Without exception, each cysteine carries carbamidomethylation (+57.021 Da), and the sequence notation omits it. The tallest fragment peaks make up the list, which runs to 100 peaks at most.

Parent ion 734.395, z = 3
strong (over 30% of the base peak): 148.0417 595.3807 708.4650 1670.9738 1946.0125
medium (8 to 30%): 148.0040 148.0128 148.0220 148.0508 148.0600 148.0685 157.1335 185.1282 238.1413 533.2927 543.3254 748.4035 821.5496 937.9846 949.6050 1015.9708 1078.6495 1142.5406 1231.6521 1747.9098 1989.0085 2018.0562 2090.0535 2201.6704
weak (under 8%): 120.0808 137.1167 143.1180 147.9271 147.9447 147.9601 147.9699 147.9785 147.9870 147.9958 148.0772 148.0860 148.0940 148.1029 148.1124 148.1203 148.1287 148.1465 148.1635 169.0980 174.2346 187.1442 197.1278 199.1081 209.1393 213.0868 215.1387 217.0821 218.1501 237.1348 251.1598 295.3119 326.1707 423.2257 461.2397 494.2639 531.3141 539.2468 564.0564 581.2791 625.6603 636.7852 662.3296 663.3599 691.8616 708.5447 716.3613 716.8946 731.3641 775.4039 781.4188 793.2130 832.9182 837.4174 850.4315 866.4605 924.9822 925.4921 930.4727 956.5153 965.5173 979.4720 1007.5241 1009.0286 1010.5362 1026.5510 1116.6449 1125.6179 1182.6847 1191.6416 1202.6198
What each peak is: y17 1946.0125, b2 185.1282, y15 1747.9098, a2 157.1335, y9 1007.5241, y16^2 isotope 925.4921, y14^2 781.4188, y11 1191.6416, y16^2 924.9822, y18^2 1009.0286, y13^2 716.8946, y1-18 137.1167, y7 837.4174, b9 1010.5362
Best candidate: ALAPTWEQLALGLEHSETVK(+8) (fairly confident)
Modifications: a heavy SILAC label on K20
Calculated monoisotopic mass: 2200.1619 Da
Explained intensity: 22%
Species: Homo sapiens
Neutral mass: 2200.163 Da
Stretches of unproven order: A1-L2, Q8-L9, A10-L11, G12-L13, E14-K20

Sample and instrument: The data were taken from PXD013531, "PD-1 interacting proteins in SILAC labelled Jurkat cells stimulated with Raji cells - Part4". Origin (species): Homo sapiens. The sample: strain: Jurkat T cells with heavy-labelled Raji B cells; material: PD-1-OST affinity-purified complexes from cell lysate; extract: Strep-Tactin affinity purification. Enzymatic digestion was performed using trypsin. Instrument used: Orbitrap Fusion Lumos. Note that fragments of known charge are reported as if singly charged.